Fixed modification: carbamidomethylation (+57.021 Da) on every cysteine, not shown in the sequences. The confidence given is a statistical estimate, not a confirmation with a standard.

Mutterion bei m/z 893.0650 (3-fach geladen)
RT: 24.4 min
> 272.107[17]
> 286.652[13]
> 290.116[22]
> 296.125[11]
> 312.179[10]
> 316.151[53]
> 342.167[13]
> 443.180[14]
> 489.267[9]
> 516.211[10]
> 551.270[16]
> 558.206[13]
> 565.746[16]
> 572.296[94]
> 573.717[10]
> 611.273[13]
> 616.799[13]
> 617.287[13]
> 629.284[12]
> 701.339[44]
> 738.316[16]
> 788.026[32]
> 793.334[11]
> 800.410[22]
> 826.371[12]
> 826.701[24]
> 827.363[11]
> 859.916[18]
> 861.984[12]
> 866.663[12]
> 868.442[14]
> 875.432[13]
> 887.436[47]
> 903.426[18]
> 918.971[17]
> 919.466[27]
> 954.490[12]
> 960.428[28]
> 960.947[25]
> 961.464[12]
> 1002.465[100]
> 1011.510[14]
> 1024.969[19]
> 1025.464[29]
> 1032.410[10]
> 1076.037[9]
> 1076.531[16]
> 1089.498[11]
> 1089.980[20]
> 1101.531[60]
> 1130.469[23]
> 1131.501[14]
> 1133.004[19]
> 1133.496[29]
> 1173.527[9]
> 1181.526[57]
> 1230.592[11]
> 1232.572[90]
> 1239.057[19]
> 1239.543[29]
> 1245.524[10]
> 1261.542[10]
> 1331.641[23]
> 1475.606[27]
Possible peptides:
* SLDPSEENSGGCLVMVDSVEPYHR (99%)
Elemental formula: C111H173N31O42S2 | Matched intensity: 61% | Cleavages seen: 17 of 23 | Species: Myxococcus xanthus | Observed mass: 2676.173 Da | Residues the ladder does not order: S1-L2, G10-L13, P21-Y22, H23-R24
Matched peaks: [(1002.47, "y8"), (572.30, "y4"), (1232.57, "y10"), (1101.53, "y9"), (1181.53, "y21^2"), (316.15, "b3"), (887.44, "y7"), (701.34, "y5"), (788.03, "y21^3"), (1025.46, "y18^2 13C"), (960.43, "y17^2"), (1331.64, "y11"), (800.41, "y6"), (1239.06, "y22^2"), (1133.00, "y20^2"), (1024.97, "y18^2"), (859.92, "y15^2"), (903.43, "y16^2"), (551.27, "y9^2"), (443.18, "internal-PSEE"), (342.17, "y5-18^2"), (616.80, "y10^2"), (611.27, "b6-18"), (286.65, "y4^2"), (629.28, "b6"), (1089.50, "y19^2"), (312.18, "y2")]

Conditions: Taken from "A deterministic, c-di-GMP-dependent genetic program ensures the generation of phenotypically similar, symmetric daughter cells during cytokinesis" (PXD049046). The biological source of the sample is Myxococcus xanthus. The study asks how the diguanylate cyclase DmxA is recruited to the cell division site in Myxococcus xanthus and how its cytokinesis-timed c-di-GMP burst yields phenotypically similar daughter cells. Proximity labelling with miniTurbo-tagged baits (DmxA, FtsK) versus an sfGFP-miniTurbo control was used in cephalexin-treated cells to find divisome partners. Recorded for this sample: material: cells; treatment: biotin 100 µM and cephalexin 35 µg/ml; time: 4 h; medium: 1% CTT liquid medium; extract: streptavidin enrichment of biotinylated proteins, on-bead tryptic digest. Protease used: trypsin. The measurements used Orbitrap Exploris 480 as the mass spectrometer and HCD for fragmentation.